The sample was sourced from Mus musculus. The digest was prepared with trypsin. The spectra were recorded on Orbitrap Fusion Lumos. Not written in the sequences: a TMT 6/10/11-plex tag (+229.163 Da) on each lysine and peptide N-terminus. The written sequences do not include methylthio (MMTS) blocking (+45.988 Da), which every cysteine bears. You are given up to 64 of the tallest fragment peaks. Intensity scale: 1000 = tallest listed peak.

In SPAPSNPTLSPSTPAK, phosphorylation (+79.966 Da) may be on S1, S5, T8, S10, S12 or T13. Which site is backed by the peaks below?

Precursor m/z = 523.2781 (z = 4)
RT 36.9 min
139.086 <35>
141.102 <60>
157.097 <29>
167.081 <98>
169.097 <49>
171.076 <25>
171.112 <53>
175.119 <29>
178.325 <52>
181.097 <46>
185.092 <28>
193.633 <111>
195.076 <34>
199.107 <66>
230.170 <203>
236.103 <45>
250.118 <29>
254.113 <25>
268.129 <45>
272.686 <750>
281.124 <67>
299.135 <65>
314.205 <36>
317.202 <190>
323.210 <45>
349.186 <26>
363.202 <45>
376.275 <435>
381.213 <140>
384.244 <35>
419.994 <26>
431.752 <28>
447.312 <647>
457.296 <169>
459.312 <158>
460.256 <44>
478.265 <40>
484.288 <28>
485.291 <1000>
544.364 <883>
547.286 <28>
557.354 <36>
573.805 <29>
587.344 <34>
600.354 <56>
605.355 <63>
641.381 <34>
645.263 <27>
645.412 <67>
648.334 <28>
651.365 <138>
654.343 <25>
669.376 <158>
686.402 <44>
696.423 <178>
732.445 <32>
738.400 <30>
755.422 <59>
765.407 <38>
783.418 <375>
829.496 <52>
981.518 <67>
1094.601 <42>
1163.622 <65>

The ions b(8) at 981.518 and b(9) at 1094.601 fit S10 and not T8. The observation of y(5) at 732.445 and y(6) at 829.496 is consistent with S10 and inconsistent with S12. Looking at y(4)^2 at 323.210, y(4) at 645.412 and y(6) at 829.496, the match is with S10, not with T13. The modified site is S10, giving SPAPSNPTLS[Phospho]PSTPAK.

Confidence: near certain, 99%
Assigned peaks:
- 141.10: internal PA-CO
- 157.10: internal PS-CO
- 167.08: internal PS-H2O
- 169.10: internal PA
- 171.11: internal PT-CO
- 181.10: internal PT-H2O
- 185.09: internal PS
- 199.11: internal PT
- 230.17: whole tag
- 272.69: y(3)^2
- 281.12: internal PSN-H2O
- 299.14: internal PSN
- 314.21: y(4)-H2O^2
- 317.20: b(1)
- 323.21: y(4)^2
- 376.28: y(1)
- 447.31: y(2)
- 457.30: a(3)
- 485.29: b(3)
- 544.36: y(3)
- 605.36: y(10)-H3PO4^2
- 641.38: a(5)
- 645.41: y(4)
- 651.37: b(5)-H2O
- 654.34: y(10)^2
- 669.38: b(5)
- 732.45: y(5)
- 755.42: a(6)
- 765.41: b(6)-H2O
- 783.42: b(6)
- 829.50: y(6)
- 981.52: b(8)
- 1094.60: b(9)
- 1163.62: b(10)-H3PO4